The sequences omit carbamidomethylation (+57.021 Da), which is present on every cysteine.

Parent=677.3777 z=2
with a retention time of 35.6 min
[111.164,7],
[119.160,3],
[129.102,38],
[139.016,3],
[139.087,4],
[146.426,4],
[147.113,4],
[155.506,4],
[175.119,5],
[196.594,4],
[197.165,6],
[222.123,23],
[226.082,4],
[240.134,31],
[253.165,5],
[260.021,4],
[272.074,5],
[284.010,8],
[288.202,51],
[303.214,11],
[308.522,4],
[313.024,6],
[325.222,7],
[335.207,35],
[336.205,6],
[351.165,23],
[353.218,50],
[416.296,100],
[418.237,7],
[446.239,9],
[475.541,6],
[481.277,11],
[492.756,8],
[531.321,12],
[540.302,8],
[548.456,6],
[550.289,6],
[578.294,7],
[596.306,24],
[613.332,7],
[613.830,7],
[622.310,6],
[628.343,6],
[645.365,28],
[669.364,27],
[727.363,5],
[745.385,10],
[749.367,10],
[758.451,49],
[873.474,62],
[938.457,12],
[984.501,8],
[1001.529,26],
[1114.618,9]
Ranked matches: {"[Gln->pyro-Glu]-QKLQDLNDLRK": "high, 99%"}
PTMs: cyclisation to pyroglutamate on the N-terminus; Molecular formula: C58H100N18O19; Monoisotopic mass: 1352.7412 Da; Explained intensity: 67%; Protein: Protein Hook homolog 1 (HOOK1, Q9UJC3); Stretches of unproven order: Q1-K2
Peaks accounted for:
ion	m/z
y1-H2O	129.102
y1	147.113
b2-H2O	222.123
b2	240.134
y2	303.214
a3	325.222
b3-H2O	335.207
b3	353.218
y3	416.296
b4	481.277
y8-NH3++	492.756
y4	531.321
b5-H2O	578.294
b5	596.306
y5-NH3	628.343
y5	645.365
y6	758.451
y7	873.474
b8	938.457
y8-NH3	984.501
y8	1001.529
y9	1114.618

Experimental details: Origin (species): Homo sapiens. The protease here was trypsin. Fragmentation type: HCD.